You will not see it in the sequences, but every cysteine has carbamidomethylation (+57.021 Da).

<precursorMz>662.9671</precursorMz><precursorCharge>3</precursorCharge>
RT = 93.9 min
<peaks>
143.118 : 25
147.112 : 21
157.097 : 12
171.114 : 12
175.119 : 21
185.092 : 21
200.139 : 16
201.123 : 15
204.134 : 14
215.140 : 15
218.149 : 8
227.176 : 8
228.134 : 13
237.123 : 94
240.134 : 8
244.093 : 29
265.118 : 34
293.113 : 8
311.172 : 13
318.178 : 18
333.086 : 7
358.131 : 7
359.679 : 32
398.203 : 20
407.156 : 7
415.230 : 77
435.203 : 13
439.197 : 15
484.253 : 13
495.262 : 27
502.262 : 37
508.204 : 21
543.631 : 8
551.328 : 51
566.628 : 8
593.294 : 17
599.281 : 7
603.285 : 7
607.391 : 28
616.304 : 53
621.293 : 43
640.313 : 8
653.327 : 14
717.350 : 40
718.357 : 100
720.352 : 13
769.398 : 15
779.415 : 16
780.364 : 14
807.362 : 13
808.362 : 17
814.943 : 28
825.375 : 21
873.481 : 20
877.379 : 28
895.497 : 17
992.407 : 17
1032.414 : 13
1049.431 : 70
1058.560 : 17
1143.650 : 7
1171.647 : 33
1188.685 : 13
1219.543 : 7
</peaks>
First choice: TYENIFGIGDCTNSPNGK
Match probability: 99%
Calculated monoisotopic mass: 1985.8789 Da
Precursor error: +0.3 ppm
Intensity explained: 60%
Bonds covered: 15 of 17
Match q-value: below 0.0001
Order taken from the database: T1-Y2, E3-N4
Peaks accounted for: int GI-CO 143.12; y(1) 147.11; int SP-CO 157.10; int GI 171.11; int SP 185.09; int NI-CO 200.14; y(2) 204.13; int NI 228.13; a(2) 237.12; int EN 244.09; b(2) 265.12; int YE 293.11; y(3) 318.18; int GDC 333.09; y(4)-NH3 398.20; int YEN 407.16; y(4) 415.23; y(8)++ 439.20; y(5)-H2O 484.25; y(5) 502.26; b(4) 508.20; a(5) 593.29; y(6)-NH3 599.28; b(5)-H2O 603.29; y(6) 616.30; b(5) 621.29; y(7) 717.35; b(7)-H2O 807.36; b(7)-NH3 808.36; b(7) 825.38; y(8) 877.38; y(9) 992.41; y(10)-NH3 1032.41; y(10) 1049.43; y(12) 1219.54

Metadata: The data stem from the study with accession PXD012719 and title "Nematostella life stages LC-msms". Origin (species): Nematostella vectensis. Digested with trypsin. Tandem mass spectra were obtained on Q Exactive by means of HCD fragmentation.